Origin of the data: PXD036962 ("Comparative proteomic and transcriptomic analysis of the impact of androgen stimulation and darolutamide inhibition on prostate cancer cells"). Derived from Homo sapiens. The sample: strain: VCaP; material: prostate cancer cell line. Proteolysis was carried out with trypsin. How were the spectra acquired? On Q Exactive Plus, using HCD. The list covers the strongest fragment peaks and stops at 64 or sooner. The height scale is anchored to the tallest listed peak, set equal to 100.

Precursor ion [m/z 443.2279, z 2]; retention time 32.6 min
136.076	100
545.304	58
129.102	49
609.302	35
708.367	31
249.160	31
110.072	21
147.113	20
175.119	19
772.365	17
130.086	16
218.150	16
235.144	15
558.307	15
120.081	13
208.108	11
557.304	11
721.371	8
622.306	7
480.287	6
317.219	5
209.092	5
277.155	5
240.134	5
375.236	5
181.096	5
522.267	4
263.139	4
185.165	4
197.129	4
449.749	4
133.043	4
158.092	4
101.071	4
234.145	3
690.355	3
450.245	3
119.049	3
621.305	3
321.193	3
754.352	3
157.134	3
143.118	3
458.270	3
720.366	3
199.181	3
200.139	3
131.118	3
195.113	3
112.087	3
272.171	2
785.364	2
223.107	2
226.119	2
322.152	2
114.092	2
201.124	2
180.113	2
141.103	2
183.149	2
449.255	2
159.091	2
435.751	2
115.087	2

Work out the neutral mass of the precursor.
884.441 Da = 2 × (m/z − 1.00728).

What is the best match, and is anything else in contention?
IYSM(+15.99)SLR
P(correct): 95%

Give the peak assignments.
  136.076 imm(Y)
  545.304 y5-CH4SO
  609.302 y5
  708.367 y6-CH4SO
  249.160 a2
  175.119 y1
  772.365 y6
  277.155 b2
  375.236 y3
  522.267 y4
  158.092 y1-NH3
  754.352 y6-H2O
  458.270 y4-CH4SO
  112.087 imm(R-NH3)

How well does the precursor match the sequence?
Error -1.5 ppm vs. calculated m/z 443.2286.

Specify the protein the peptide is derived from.
PH-interacting protein (PHIP, Q8WWQ0), residues 1403 to 1409.

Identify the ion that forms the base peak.
The ion imm(Y) accounts for m/z 136.076: the immonium ion of tyrosine.

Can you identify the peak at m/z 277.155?
The signal at m/z 277.155 corresponds to b2, namely the first 2 residues (IY), charge 1+.